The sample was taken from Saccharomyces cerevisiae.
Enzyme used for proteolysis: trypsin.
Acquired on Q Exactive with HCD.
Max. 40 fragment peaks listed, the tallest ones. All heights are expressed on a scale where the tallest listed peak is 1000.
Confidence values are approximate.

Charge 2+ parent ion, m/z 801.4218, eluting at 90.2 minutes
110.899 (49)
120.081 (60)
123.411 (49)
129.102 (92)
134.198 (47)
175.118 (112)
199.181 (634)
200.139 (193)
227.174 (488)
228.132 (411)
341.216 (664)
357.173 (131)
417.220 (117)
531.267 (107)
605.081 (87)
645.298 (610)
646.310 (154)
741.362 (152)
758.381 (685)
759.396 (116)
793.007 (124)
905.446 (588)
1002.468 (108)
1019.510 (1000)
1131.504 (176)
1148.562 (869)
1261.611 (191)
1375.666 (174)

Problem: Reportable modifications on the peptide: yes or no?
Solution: Negative.

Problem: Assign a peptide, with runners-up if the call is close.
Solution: LLNLENFINNNQR
ID confidence: almost certain, 99%
Also possible: none close

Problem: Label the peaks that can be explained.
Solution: 175.12 y1+ | 417.22 y3+ | 531.27 y4+ | 645.30 y5+ | 758.38 y6+ | 905.45 y7+ | 1019.51 y8+ | 1148.56 y9+ | 1261.61 y10+ | 1375.67 y11+ | 227.17 b2+ | 341.22 b3+ | 741.36 y6-NH3+ | 1002.47 y8-NH3+ | 1131.50 y9-NH3+ | 199.18 a2+ | 200.14 int. LN-CO | 228.13 int. LN | 357.17 int. NLE | 120.08 imm F

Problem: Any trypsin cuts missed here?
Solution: No missed sites.

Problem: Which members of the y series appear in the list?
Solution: y1, y3, y4, y5, y6, y7, y8, y9, y10 and y11.

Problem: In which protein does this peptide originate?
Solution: Exocyst complex component SEC5 (SEC5, P89102), residues 324 to 336.

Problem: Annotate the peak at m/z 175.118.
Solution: Peak at m/z 175.118, assigned y1+: the last residue (R), charge 1+.